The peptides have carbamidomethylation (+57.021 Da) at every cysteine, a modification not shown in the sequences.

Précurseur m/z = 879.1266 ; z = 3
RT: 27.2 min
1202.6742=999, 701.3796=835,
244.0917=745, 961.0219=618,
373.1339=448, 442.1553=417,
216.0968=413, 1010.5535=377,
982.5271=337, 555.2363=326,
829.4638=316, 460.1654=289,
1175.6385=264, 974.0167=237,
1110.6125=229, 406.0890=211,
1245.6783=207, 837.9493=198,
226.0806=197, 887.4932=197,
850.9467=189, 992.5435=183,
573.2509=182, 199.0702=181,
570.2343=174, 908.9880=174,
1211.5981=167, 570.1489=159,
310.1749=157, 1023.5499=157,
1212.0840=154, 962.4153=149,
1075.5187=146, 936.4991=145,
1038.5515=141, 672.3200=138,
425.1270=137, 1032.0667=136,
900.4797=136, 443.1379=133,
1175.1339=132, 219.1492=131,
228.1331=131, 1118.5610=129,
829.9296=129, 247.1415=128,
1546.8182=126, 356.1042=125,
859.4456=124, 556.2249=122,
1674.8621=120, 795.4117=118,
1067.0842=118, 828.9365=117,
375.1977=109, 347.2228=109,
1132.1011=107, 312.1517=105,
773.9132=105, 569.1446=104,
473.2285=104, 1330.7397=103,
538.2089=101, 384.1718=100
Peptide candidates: no confident match
Measured neutral mass: 2634.358 Da

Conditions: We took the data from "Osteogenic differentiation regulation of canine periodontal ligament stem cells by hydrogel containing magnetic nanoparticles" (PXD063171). Derived from Canis lupus lupus. Recorded for this sample: material: periodontal ligament stem cells. Cleavage enzyme: trypsin. Run on Q Exactive.